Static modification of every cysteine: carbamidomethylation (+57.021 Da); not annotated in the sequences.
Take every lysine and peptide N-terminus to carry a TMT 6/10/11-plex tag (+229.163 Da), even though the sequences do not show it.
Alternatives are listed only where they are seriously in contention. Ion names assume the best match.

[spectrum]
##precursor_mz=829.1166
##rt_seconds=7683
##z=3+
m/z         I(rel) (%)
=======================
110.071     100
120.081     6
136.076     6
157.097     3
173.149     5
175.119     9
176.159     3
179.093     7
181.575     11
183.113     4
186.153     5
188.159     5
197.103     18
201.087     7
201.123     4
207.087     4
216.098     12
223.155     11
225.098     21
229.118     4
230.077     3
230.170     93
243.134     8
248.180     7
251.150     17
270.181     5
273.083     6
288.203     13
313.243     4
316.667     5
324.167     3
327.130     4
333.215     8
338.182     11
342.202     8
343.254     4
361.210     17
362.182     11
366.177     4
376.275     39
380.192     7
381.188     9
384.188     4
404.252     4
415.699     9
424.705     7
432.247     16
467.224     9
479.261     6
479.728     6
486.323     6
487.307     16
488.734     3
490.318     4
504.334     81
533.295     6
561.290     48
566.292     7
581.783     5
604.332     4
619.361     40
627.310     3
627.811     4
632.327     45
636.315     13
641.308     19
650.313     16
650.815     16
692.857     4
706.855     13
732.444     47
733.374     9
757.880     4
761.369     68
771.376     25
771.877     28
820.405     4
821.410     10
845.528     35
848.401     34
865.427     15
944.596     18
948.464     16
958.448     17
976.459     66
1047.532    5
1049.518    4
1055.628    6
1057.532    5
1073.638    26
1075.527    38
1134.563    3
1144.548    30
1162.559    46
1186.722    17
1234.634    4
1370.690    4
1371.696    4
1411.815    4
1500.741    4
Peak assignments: 376.275 is y(1), 504.334 is y(2), 619.361 is y(3), 732.444 is y(4), 845.528 is y(5), 944.596 is y(6), 1073.638 is y(7), 1186.722 is y(8), 361.210 is b(1), 432.247 is b(2), 561.290 is b(3), 632.327 is b(4), 761.369 is b(5), 848.401 is b(6), 976.459 is b(7), 1075.527 is b(8), 1162.559 is b(9), 650.313 is b(10) 2+, 706.855 is b(11) 2+, 771.376 is b(12) 2+, 486.323 is y(2)-H2O, 487.307 is y(2)-NH3, 1055.628 is y(7)-H2O, 958.448 is b(7)-H2O, 1144.548 is b(9)-H2O, 641.308 is b(10)-H2O 2+, 333.215 is a(1), 404.252 is a(2), 533.295 is a(3), 604.332 is a(4), 733.374 is a(5), 820.405 is a(6), 948.464 is a(7), 1047.532 is a(8), 1134.563 is a(9), 197.103 is internal SH-CO, 201.087 is internal AE, 201.123 is internal EV-CO, 207.087 is internal SH-H2O, 216.098 is internal SQ, 223.155 is internal HL-CO, 225.098 is internal SH, 229.118 is internal EV, 243.134 is internal LE, 251.150 is internal HL, 324.167 is internal VSH, 338.182 is internal SHL, 342.202 is internal LEV, 362.182 is internal HLE-H2O, 380.192 is internal HLE, 467.224 is internal SHLE, 479.261 is internal HLEV, 110.071 is immonium H, 230.170 is tag ion, 650.815 is b(10) 2+ 13C, 771.877 is b(12) 2+ 13C
Top hit: MAEAESQVSHLEVILDQK
ID confidence: high
Monoisotopic mass: 2484.3300 Da
Precursor error: -0.8 ppm
Backbone bonds with an ion: 17 of 17
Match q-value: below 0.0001
Taxon: Mus musculus
Neutral mass: 2484.328 Da

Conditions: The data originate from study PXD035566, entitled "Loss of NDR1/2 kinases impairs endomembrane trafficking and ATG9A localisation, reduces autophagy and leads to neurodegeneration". Derived from Mus musculus. Sample details: strain: C57BL/6J background; material: hippocampus; time: postnatal day 20; extract: total proteome (phospho-enrichment flow-through), high-pH reversed-phase fraction; tmt mix: 5 control and 5 Ndr1/2 double knockout hippocampi; fraction: high-pH fraction 4. Protease used: trypsin. Note that the data were acquired on Orbitrap Eclipse with HCD fragmentation.